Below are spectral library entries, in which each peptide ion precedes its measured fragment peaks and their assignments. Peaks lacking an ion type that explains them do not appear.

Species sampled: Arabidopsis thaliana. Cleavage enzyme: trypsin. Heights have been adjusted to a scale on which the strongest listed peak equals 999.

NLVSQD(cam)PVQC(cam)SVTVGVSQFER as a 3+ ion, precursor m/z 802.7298
{173.128, 75}(int VT-CO) {175.119, 104}(y1) {183.113, 36}(int VT-H2O) {200.139, 262}(a2) {201.123, 43}(int VT) {216.098, 72}(int SQ) {228.134, 270}(b2) {325.187, 95}(int PVQ) {327.203, 262}(b3) {369.177, 36}(int D(cam)PV)
{388.147, 85}(int SQD(cam)) {451.230, 64}(y3) {487.215, 37}(int VSQD(cam)) {497.236, 62}(int QD(cam)PV) {542.293, 34}(b5) {579.289, 74}(y4) {666.320, 318}(y5) {697.318, 62}(b6-NH3) {714.341, 188}(b6) {765.389, 180}(y6)
{805.388, 39}(y7-NH3) {811.392, 39}(b7) {822.410, 999}(y7) {910.461, 97}(b8) {921.477, 269}(y8) {1022.524, 566}(y9) {1038.520, 48}(b9) {1121.593, 87}(y10) {1208.624, 87}(y11) {1368.653, 88}(y12)
{1496.710, 44}(y13)
Confidence: fairly confident